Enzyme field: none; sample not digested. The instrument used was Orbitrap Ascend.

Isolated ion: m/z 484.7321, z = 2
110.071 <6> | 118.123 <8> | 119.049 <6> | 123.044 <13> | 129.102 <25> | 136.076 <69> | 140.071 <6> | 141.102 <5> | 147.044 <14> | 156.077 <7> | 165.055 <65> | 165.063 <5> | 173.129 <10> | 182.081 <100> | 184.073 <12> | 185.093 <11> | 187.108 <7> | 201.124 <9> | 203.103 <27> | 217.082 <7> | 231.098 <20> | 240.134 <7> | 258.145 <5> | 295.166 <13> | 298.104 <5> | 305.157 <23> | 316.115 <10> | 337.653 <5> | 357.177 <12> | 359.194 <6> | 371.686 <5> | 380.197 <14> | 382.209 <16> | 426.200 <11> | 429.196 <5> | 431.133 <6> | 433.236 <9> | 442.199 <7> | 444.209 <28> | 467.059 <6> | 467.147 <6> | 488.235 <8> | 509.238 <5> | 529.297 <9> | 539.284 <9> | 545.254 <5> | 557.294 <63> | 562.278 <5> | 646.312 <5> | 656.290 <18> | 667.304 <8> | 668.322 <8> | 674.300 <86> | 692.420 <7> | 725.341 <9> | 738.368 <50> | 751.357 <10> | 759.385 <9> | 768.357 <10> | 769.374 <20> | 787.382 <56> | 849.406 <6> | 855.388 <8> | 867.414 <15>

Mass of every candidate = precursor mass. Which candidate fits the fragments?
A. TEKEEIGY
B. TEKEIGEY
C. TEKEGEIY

Answer C: TEKEGEIY.

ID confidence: high
What each peak is:
imm. Y	136.076
y1	182.081
a2	203.103
b2	231.098
internal-EK-H2O	240.134
internal-EK	258.145
y2	295.166
internal-EGE-H2O	298.104
internal-EGE	316.115
b6 2+	337.653
b3	359.194
internal-EGEI	429.196
internal-EKEG	444.209
b4	488.235
b5	545.254
b6-H2O	656.290
b6	674.300
y6	738.368
a7	759.385
b7-H2O	769.374
b7	787.382
y7-H2O	849.406
y7	867.414